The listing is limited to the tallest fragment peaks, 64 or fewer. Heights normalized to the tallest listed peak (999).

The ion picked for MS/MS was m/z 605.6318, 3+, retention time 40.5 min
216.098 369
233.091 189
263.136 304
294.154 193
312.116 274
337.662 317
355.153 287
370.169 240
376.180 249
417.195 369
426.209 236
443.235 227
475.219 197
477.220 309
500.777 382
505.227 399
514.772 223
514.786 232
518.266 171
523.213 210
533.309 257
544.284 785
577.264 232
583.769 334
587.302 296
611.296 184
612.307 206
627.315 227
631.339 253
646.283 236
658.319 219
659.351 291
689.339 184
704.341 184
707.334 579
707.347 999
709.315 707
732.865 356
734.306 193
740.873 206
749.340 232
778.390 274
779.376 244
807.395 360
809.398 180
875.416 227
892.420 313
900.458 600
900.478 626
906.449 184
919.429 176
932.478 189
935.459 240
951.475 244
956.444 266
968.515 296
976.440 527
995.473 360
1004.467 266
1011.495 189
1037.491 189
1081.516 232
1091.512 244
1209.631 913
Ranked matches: {"TAYSTGGAITNAYTNGPR": "90%"}
Modifications: none
Chemical formula: C77H119N23O28
Calculated mass: 1813.8595 Da
Precursor error: +7.7 ppm
Taxon: Flavobacterium johnsoniae
Marked peaks:
216.098 369 internal-TGG
233.091 189 ?
263.136 304 ?
294.154 193 ?
312.116 274 ?
337.662 317 ?
355.153 287 ?
370.169 240 internal-TNGP
376.180 249 ?
417.195 369 ?
426.209 236 y4-NH3
443.235 227 y4
475.219 197 ?
477.220 309 ?
500.777 382 ?
505.227 399 ?
514.772 223 ?
514.786 232 ?
518.266 171 ?
523.213 210 ?
533.309 257 ?
544.284 785 y5
577.264 232 ?
583.769 334 ?
587.302 296 ?
611.296 184 ?
612.307 206 ?
627.315 227 ?
631.339 253 ?
646.283 236 ?
658.319 219 ?
659.351 291 ?
689.339 184 y6-H2O
704.341 184 ?
707.334 579 ?
707.347 999 y6
709.315 707 b8
732.865 356 ?
734.306 193 ?
740.873 206 ?
749.340 232 ?
778.390 274 y7
779.376 244 ?
807.395 360 ?
809.398 180 ?
875.416 227 ?
892.420 313 y8
900.458 600 ?
900.478 626 ?
906.449 184 ?
919.429 176 ?
932.478 189 ?
935.459 240 ?
951.475 244 ?
956.444 266 ?
968.515 296 ?
976.440 527 y9-NH3
995.473 360 ?
1004.467 266 ?
1011.495 189 ?
1037.491 189 b11
1081.516 232 ?
1091.512 244 ?
1209.631 913 ?

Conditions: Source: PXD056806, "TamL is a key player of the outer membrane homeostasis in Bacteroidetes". Sample species: Flavobacterium johnsoniae. Cleaved with trypsin. Which instrument? timsTOF Pro.